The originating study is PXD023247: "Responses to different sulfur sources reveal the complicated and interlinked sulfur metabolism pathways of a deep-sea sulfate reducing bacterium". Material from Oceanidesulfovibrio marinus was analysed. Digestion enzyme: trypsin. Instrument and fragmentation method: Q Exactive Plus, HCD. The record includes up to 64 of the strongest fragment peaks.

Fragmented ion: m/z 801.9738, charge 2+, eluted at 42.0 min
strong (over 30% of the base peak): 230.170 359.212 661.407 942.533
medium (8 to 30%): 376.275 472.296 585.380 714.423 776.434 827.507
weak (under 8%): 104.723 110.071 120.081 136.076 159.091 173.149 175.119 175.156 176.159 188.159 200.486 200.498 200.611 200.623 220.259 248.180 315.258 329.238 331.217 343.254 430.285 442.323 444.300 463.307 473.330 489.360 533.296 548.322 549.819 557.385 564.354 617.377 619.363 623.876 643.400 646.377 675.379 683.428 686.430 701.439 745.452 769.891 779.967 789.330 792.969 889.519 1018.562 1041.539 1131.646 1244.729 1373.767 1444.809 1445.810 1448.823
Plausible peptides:
1. (+229.16)-EILELDPTSK(+229.16): near certain
Molecular formula: C66[13C]8H125N13[15N]2O23; Calculated mass: 1601.9282 Da; Bond coverage: 9 of 9; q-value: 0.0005; Observed mass: 1601.933 Da
Peak labels: 376.275 -> y1 | 463.307 -> y2 | 564.354 -> y3 | 661.407 -> y4 | 776.434 -> y5 | 889.519 -> y6 | 1018.562 -> y7 | 1131.646 -> y8 | 1244.729 -> y9 | 359.212 -> b1 | 472.296 -> b2 | 585.380 -> b3 | 714.423 -> b4 | 827.507 -> b5 | 942.533 -> b6 | 643.400 -> y4-H2O | 331.217 -> a1 | 444.300 -> a2 | 557.385 -> a3 | 686.430 -> a4 | 792.969 -> precursor-H2O^2 | 230.170 -> cleaved tag